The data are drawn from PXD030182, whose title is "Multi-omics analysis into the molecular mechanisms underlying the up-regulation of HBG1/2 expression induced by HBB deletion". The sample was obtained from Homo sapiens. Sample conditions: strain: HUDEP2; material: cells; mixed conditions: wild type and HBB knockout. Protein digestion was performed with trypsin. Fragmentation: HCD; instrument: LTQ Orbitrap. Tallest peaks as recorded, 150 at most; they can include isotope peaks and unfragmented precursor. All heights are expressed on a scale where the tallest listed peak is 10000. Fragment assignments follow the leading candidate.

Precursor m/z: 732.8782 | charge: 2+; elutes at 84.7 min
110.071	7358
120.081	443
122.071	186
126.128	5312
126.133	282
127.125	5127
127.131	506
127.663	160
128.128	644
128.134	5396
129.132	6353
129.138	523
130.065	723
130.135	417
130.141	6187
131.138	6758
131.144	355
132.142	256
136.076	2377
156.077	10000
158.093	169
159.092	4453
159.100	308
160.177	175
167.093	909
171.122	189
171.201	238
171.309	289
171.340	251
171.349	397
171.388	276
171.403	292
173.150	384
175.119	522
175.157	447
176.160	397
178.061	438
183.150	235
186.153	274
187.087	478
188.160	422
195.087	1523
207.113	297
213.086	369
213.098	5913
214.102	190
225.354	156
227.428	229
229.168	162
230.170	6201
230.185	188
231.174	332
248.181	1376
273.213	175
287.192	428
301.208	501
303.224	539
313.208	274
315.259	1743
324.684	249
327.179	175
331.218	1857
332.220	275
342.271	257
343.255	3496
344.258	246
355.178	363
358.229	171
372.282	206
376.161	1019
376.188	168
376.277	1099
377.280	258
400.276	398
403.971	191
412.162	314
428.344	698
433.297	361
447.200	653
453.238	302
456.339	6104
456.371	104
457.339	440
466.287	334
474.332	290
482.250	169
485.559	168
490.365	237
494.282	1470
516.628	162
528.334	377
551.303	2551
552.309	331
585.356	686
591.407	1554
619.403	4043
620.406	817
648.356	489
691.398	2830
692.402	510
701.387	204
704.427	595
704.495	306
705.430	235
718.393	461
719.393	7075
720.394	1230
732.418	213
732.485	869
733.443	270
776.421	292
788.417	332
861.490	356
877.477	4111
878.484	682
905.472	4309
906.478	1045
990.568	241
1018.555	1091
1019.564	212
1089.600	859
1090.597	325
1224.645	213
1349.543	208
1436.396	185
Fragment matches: 110.07 (immonium H), 126.13 (tag reporter), 126.13 (tag reporter), 127.13 (tag reporter), 127.13 (tag reporter), 128.13 (tag reporter), 128.13 (tag reporter), 129.13 (tag reporter), 129.14 (tag reporter), 130.14 (tag reporter), 130.14 (tag reporter), 131.14 (tag reporter), 131.14 (tag reporter), 132.14 (tag reporter iso1), 136.08 (immonium Y), 156.08 (y1+), 159.09 (immonium W), 195.09 (y2-H2O+), 213.10 (y2+), 214.10 (y2+ iso1), 230.17 (cleaved tag), 231.17 (cleaved tag iso1), 303.22 (a1+), 331.22 (b1+), 332.22 (b1+ iso1), 355.18 (internal PAW), 376.16 (y3+), 447.20 (y4+), 466.29 (a2+), 494.28 (b2+), 551.30 (b3+), 552.31 (b3+ iso1), 648.36 (b4+), 691.40 (a5+), 692.40 (a5+ iso1), 701.39 (b5-H2O+), 719.39 (b5+), 720.39 (b5+ iso1), 877.48 (a6+), 878.48 (a6+ iso1), 905.47 (b6+), 906.48 (b6+ iso1), 990.57 (a7+), 1018.56 (b7+), 1019.56 (b7+ iso1), 1089.60 (b8+), 1090.60 (b8+ iso1)
Assignment: (+229.16)-TYGPAWIAYGH [99%]
Modifications: a TMT 6/10/11-plex tag on the N-terminus | Elemental formula: C68[13C]4H98N15[15N]O17 | Theoretical neutral mass: 1463.7400 Da | Error: +1.2 ppm | Matched intensity: 72% | Bond coverage: 10 of 10 | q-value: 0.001 | Neutral mass: 1463.742 Da | Cleavage: one end was not made by the enzyme | Order taken from the database: none